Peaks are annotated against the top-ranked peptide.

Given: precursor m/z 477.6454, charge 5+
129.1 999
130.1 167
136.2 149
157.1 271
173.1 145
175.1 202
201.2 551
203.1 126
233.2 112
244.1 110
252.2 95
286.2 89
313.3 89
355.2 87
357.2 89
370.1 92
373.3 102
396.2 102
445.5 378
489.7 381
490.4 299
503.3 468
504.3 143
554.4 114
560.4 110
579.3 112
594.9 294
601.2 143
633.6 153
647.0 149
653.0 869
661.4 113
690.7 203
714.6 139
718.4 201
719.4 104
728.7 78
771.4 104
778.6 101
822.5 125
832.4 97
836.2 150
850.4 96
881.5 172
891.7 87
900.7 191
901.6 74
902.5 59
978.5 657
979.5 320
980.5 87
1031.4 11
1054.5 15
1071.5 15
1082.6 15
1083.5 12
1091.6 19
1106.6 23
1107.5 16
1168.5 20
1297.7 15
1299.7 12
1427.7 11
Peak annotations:
y3^2 175.1
y5 503.3
y5^2 252.2
y7 718.4
y8 881.5
y9 978.5
y9^2 489.7
y10 1106.6
y13 1427.7
y13^2 714.6
y14^2 778.6
y15^2 836.2
y16^2 900.7
y18^3 653.0
y19^3 690.7
y20^3 728.7
b2 201.2
y1-18 129.1
y2-18 244.1
y16-18^2 891.7
a2 173.1
Y immonium 136.2
y5 isotope 504.3
y7 isotope 719.4
y9 isotope 979.5
y10 isotope 1107.5
Ranked matches:
  LSDIGVEDKSSFKPYSKPGSDK	secure
PTMs: none; Formula: C105H166N26O37; Theoretical neutral mass: 2383.1907 Da; Precursor error: -0.0 ppm; Cleavages seen: 13 of 21; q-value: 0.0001; Measured neutral mass: 2383.191 Da

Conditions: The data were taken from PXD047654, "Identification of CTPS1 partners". Organism(s): Homo sapiens. The study asks which proteins associate with the CTP synthetase CTPS1. GFP-tagged CTPS1 or GFP alone was stably expressed in CTPS1-knockout HEK293T cells and pulled down with anti-GFP beads for interactor identification by LC-MS/MS, with four independent samples per bait. Conditions of this sample: strain: HEK293T; material: cells; extract: GFP-Trap immunoprecipitate, on-bead tryptic digest. The protease here was trypsin. How were the spectra acquired? On Orbitrap Fusion, using HCD. Fragment m/z values are accurate only to about 0.5.